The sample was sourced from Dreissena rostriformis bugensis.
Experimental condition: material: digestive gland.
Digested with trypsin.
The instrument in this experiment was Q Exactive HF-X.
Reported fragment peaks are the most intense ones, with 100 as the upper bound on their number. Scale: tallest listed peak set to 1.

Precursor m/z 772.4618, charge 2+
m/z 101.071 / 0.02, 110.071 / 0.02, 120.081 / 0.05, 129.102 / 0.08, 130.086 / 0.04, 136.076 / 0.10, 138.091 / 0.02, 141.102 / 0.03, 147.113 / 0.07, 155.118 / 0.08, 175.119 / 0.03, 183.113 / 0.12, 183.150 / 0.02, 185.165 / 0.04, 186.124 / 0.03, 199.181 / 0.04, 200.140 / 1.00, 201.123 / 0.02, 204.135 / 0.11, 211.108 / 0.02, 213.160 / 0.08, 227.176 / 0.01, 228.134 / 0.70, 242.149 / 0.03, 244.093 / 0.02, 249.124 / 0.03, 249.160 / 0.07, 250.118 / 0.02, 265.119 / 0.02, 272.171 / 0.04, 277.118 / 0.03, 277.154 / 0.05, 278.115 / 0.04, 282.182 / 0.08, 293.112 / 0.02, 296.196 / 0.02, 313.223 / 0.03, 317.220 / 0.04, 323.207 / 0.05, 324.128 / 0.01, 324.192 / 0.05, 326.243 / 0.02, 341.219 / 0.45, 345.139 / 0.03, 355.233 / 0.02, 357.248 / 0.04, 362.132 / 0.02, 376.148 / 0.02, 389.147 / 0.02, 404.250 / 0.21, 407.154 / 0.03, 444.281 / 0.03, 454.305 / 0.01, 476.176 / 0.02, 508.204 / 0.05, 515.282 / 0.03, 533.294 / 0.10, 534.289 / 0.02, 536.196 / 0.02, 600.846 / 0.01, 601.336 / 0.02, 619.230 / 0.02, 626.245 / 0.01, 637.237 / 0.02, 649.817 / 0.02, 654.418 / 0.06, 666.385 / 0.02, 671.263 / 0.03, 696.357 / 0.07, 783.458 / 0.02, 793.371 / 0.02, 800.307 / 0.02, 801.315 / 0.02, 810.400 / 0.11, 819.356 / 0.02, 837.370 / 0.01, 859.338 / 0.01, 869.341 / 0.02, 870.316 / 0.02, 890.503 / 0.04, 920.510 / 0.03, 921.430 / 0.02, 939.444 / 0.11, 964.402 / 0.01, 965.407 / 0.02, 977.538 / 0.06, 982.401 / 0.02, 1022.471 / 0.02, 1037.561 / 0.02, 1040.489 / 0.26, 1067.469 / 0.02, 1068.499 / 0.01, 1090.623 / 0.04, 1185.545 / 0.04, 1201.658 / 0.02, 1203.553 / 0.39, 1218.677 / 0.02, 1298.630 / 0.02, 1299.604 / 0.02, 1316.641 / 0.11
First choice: VLIQLGHEPISPIK 0.90
Molecular formula: C72H122N18O19 | Calculated monoisotopic mass: 1542.9134 Da | Matched intensity: 13% | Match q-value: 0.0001 | Precursor neutral mass: 1542.909 Da | Order not shown by the fragments: V1-L2, P9-I10, P12-I13
Ions assigned: imm(Q) = 101.07 | imm(H) = 110.07 | y1-H2O = 129.10 | y1-NH3 = 130.09 | y1 = 147.11 | a2 = 185.17 | b2 = 213.16 | b3 = 326.24 | y3 = 357.25 | y4 = 444.28 | b4 = 454.31 | y11-H2O²⁺ = 600.85 | y11-NH3²⁺ = 601.34 | y6 = 654.42 | y12²⁺ = 666.39 | y7 = 783.46 | b8 = 890.50 | y8 = 920.51 | y9 = 977.54 | y10 = 1090.62 | y11-NH3 = 1201.66 | y11 = 1218.68